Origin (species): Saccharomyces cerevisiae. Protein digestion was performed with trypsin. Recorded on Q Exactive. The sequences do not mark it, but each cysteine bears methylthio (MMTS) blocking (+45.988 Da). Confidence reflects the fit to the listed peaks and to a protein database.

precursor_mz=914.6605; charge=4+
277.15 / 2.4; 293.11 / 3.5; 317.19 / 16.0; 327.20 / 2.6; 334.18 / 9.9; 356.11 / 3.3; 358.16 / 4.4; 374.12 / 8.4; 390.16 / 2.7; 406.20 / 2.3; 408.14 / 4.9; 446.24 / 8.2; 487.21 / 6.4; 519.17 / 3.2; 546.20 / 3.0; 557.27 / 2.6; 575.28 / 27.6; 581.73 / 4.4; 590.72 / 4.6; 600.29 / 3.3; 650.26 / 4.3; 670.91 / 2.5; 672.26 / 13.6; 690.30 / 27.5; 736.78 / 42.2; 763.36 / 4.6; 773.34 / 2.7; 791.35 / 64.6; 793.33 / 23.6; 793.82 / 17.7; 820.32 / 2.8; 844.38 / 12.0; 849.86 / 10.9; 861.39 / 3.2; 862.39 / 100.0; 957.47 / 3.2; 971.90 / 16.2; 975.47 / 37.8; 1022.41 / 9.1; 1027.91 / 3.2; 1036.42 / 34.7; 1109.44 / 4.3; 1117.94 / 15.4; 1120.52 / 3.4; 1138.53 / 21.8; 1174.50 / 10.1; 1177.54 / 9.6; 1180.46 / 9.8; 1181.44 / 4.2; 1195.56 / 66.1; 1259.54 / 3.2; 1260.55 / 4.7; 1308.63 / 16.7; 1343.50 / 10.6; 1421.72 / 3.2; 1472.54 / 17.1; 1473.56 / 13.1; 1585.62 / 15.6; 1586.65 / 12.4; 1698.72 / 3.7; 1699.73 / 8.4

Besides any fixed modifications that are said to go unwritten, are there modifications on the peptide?
Negative.

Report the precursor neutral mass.
From (m/z − 1.00728) × 4 we get 3654.613 Da.

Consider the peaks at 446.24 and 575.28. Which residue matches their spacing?
The observed gap, 129.04, agrees with the residue mass of glutamate (E), 129.04.

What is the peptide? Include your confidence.
  DSDVHEHSDSAYEILEDEYLIGYLATDEEAAR: 99%

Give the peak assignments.
317.19 y3
446.24 y4
575.28 y5
690.30 y6
791.35 y7
862.39 y8
975.47 y9
1138.53 y10
1195.56 y11
1308.63 y12
1421.72 y13
820.32 b7
1180.46 b11
590.72 b11^2
1343.50 b12
672.26 b12^2
1472.54 b13
736.78 b13^2
1585.62 b14
793.33 b14^2
1698.72 b15
849.86 b15^2
971.90 b17^2
1036.42 b18^2
1117.94 b19^2
1174.50 b20^2
1259.54 b22^2
557.27 y5-H2O
773.34 y7-H2O
844.38 y8-H2O
957.47 y9-H2O
1120.52 y10-H2O
1177.54 y11-H2O
546.20 b10-H2O^2
581.73 b11-H2O^2
277.15 int YL
293.11 int YE
334.18 int IGY
356.11 int EDE-H2O
358.16 int LED
374.12 int EDE
408.14 int DEY

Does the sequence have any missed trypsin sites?
No missed sites.

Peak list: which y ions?
y3, y4, y5, y6, y7, y8, y9, y10, y11, y12 and y13.

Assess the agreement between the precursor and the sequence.
The deviation from the calculated m/z of 914.6603 is +0.2 ppm.